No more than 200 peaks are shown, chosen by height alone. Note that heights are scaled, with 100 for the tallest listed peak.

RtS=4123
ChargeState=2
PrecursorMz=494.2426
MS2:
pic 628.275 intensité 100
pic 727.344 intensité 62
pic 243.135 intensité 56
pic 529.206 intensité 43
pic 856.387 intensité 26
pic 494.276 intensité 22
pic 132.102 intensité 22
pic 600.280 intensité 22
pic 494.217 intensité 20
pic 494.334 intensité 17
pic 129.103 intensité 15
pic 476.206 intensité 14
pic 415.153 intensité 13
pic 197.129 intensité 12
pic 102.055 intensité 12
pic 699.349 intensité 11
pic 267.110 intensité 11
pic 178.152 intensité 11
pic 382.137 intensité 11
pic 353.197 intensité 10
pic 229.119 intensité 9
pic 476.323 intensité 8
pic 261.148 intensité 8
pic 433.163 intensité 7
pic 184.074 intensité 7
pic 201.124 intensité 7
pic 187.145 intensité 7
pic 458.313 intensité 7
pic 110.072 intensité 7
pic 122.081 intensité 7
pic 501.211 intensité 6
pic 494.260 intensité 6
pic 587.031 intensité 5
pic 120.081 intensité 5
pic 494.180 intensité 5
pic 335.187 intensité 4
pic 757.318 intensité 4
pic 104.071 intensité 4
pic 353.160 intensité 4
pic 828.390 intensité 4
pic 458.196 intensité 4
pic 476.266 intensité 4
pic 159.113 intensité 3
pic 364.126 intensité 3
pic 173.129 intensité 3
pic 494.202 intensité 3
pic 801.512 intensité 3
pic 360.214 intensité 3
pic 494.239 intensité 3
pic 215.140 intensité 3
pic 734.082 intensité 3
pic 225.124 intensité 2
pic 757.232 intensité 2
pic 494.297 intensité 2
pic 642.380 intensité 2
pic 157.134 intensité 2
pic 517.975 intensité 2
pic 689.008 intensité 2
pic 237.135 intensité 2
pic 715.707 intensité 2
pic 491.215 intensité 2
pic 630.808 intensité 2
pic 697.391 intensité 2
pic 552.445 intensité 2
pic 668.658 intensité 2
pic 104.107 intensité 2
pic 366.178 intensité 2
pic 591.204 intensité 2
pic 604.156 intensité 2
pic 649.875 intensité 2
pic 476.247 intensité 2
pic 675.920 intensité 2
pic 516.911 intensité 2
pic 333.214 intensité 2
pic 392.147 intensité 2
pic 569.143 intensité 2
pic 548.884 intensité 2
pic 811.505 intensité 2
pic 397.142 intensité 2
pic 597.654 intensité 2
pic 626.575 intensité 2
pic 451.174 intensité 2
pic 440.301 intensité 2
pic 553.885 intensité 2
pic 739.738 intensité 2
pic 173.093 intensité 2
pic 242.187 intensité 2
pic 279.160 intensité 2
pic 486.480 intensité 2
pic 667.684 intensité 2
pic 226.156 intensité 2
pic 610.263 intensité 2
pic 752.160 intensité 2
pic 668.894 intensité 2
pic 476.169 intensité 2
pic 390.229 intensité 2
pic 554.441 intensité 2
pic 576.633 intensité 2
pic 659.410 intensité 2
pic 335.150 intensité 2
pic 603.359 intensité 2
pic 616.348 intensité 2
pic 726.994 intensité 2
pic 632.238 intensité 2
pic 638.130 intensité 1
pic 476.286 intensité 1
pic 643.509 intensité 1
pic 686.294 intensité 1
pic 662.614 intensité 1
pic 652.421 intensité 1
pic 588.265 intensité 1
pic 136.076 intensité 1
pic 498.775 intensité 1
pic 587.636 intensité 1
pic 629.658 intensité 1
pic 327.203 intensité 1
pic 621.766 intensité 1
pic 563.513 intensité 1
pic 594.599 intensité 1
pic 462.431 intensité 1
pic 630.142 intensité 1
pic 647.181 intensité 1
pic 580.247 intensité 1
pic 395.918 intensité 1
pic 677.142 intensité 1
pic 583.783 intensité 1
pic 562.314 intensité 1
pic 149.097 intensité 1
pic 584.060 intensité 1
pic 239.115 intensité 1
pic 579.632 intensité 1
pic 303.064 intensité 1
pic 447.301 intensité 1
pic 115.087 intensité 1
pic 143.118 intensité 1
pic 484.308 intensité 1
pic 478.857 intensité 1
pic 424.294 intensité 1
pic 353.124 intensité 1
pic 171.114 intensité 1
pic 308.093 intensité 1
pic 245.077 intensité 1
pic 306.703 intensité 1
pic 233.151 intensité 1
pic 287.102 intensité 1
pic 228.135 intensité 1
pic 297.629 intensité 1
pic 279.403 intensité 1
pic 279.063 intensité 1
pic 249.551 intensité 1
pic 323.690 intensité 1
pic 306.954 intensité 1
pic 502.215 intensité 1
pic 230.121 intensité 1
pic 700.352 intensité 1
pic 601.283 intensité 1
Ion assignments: b5 (628.275), b6 (727.344), y2-H2O (243.135), b4 (529.206), b7 (856.387), y1 (132.102), a5 (600.280), immonium E (102.055), a6 (699.349), b2 (267.110), b3 (382.137), int(VE) (229.119), y2 (261.148), int(VE-CO) (201.124), immonium H (110.072), a4 (501.211), immonium F (120.081), a7 (828.390), b3-H2O (364.126), y3 (360.214), int(EDFV) (491.215), int(EDF) (392.147), b5-H2O (610.263), a2 (239.115), int(ED) (245.077), a4 M+1 (502.215), int(VE) M+1 (230.121), a6 M+1 (700.352), a5 M+1 (601.283)
Rank 1: HEDFVVEL
Confidence: confident
Not ruled out: -
Mods: none | Precursor error: -0.3 ppm | Cleavages seen: 6 of 7 | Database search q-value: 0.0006 | Source protein: Transcription termination factor 2 (TTF2, Q9UNY4) | Taxon: Homo sapiens | Measured neutral mass: 986.471 Da

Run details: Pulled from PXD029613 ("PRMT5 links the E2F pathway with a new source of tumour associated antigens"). Sample from Homo sapiens. Conditions of this sample: strain: HCT116; material: colon cancer cells. The workflow contained no protease digestion step. Which instrument? Orbitrap Fusion Lumos.